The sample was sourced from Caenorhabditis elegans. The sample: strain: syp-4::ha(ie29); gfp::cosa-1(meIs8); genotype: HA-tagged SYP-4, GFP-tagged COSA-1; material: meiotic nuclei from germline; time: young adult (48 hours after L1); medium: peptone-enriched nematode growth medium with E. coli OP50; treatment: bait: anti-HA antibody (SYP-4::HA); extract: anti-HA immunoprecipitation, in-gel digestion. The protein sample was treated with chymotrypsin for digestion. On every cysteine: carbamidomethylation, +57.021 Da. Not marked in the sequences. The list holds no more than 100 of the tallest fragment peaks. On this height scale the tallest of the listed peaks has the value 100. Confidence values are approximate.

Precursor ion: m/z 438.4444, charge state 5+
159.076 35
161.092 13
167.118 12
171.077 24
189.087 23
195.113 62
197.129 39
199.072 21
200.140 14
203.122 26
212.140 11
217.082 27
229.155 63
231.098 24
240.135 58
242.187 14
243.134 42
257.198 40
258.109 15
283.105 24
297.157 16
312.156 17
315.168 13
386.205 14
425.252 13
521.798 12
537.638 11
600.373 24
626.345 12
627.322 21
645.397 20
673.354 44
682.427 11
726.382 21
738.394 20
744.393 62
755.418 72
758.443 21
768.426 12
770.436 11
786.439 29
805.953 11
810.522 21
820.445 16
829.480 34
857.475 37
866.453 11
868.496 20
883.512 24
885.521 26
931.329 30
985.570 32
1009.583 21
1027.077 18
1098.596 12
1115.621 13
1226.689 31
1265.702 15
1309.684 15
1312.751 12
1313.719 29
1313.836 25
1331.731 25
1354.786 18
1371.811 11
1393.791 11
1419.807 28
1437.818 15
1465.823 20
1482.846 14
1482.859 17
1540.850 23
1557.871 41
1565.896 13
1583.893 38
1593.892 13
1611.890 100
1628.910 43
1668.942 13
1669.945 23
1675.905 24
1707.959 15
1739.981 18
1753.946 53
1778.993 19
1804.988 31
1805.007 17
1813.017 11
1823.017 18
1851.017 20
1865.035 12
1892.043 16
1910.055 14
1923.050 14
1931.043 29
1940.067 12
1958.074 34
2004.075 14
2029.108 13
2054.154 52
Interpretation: AGEKKTEIKQVRNEKTSEL - fairly high
PTMs: none | Theoretical neutral mass: 2187.1859 Da | Explained intensity: 23% | Taxon: Caenorhabditis elegans | Precursor neutral mass: 2187.186 Da | Stretches of unproven order: A1-E3, K5-E7, Q10-N13, T16-L19
Peak annotations: y2-18 = 243.134 | b3 = 258.109 | b4 = 386.205 | b7-18 = 726.382 | b7 = 744.393 | a8 = 829.480 | b8 = 857.475 | b9 = 985.570 | y11-18 = 1313.719 | y11 = 1331.731 | b13-17 = 1465.823 | b13 = 1482.846 | a14 = 1583.893 | b14-18 = 1593.892 | b14 = 1611.890 | b15 = 1739.981 | b16-18 = 1823.017 | b17-18 = 1910.055